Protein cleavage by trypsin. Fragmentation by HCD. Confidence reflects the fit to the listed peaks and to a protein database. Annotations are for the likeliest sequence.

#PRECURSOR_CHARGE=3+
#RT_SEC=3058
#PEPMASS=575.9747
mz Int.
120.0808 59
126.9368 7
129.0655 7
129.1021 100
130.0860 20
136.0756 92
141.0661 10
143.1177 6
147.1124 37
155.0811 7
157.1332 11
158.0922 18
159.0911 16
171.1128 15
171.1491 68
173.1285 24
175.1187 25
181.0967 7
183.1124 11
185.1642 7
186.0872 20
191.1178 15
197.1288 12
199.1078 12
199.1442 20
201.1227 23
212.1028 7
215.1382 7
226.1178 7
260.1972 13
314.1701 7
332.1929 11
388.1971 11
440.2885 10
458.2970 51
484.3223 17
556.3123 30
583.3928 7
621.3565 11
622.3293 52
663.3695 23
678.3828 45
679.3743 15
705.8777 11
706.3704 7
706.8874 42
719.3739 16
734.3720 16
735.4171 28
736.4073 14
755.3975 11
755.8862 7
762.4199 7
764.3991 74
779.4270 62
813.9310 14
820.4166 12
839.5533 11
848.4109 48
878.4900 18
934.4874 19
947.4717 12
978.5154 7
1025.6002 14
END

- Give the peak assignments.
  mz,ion
129.10,y1-H2O+
130.09,y1-NH3+
136.08,imm. Y
147.11,y1+
260.20,y2+
440.29,y4-H2O+
458.30,y4+
556.31,b5+
621.36,y5+
678.38,y6+
719.37,b6+
779.43,y7+
820.42,a7+
848.41,b7+
878.49,y8+
947.47,b8+

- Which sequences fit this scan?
  KLAQDYEVTGYPTLK
Confidence in the match: 99%
Other contenders: none

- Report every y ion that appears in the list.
  y1, y2, y4, y5, y6, y7 and y8.

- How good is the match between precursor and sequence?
  Against the calculated m/z of 575.9734, the error is +2.2 ppm.